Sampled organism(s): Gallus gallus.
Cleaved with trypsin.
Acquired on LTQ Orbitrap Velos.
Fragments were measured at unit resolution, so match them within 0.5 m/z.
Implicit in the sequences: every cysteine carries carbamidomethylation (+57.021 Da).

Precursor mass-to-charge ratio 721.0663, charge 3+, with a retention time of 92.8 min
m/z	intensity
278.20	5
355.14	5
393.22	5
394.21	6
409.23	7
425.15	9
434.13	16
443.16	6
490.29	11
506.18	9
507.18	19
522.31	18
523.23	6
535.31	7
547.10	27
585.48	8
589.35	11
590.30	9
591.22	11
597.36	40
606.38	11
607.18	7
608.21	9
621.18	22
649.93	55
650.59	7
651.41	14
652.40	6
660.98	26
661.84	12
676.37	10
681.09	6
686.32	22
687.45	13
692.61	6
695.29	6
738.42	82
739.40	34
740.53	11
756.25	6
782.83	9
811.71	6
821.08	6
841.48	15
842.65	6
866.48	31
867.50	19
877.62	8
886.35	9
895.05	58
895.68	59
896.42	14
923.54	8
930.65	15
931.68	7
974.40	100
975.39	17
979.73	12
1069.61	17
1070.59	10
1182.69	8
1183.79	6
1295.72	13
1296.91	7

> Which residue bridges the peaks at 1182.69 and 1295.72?
Spacing 113.03 -> leucine or isoleucine (L/I), residue mass 113.08.

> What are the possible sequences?
1) TLSAPQKDIDILKSEISFR | firm, 99%

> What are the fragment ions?
355.14 b(4)-H2O+; 409.23 y(3)+; 490.29 y(8)++; 522.31 y(4)+; 523.23 y(4)+ isotope; 535.31 b(10)++; 547.10 y(9)++; 597.36 y(15)+++; 649.93 y(17)+++; 651.41 y(5)+; 652.40 y(5)+ isotope; 660.98 y(11)++; 738.42 y(6)+; 739.40 y(6)+ isotope; 756.25 b(14)++; 782.83 y(13)++; 841.48 b(8)+; 842.65 b(8)+ isotope; 866.48 y(7)+; 867.50 y(7)+ isotope; 895.05 y(15)++; 930.65 y(16)++; 974.40 y(17)++; 979.73 y(8)+; 1069.61 b(10)+; 1070.59 b(10)+ isotope; 1182.69 b(11)+; 1183.79 b(11)+ isotope; 1295.72 b(12)+; 1296.91 b(12)+ isotope

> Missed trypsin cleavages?
2: after K7 and K13.

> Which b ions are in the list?
b8, b10, b11, b12 and b14.

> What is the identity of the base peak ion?
The m/z 974.40 peak is y(17)++, meaning the last 17 residues (SAPQKDIDILKSEISFR), charge 2+.